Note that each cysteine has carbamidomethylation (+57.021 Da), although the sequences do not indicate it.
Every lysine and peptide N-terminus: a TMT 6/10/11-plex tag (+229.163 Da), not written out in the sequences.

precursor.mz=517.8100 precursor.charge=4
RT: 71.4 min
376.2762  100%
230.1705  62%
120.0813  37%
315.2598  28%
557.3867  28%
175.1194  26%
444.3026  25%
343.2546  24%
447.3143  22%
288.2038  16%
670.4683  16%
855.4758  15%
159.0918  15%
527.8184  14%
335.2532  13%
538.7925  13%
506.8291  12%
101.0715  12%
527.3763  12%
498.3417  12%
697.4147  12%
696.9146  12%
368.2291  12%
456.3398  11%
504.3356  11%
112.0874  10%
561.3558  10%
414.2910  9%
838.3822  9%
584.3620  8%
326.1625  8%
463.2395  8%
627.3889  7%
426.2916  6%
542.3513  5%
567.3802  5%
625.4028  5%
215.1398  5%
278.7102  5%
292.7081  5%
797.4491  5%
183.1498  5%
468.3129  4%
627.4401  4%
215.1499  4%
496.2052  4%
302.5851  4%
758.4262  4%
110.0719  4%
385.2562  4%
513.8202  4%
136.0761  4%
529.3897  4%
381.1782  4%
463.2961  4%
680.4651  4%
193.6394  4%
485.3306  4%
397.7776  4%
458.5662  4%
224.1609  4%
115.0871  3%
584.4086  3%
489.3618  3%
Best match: ITLLWRPPADDGGAK, good
Calculated mass: 2067.1883 Da | Bonds covered: 10 of 14 | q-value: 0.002 | Stretches of unproven order: W5-R6, P7-D10
Peak annotations: immonium R-NH3 112.0874, immonium W 159.0918, int TL 215.1398, y2²⁺ 224.1609, cleaved tag 230.1705, a1 315.2598, b1 343.2546, y1 376.2762, int PPAD 381.1782, b2-H2O 426.2916, b2 444.3026, y2 447.3143, int PPADD 496.2052, y3 504.3356, b6²⁺ 506.8291, a3 529.3897, b3 557.3867, y4 561.3558, b4 670.4683, b10²⁺ 696.9146, b10²⁺ 13C 697.4147

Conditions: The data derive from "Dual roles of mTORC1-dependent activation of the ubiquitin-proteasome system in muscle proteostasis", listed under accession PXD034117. In terms of species, the sample is from Mus musculus. Sample details: material: skeletal muscle. Digestion enzyme: trypsin. Recorded on Q Exactive HF.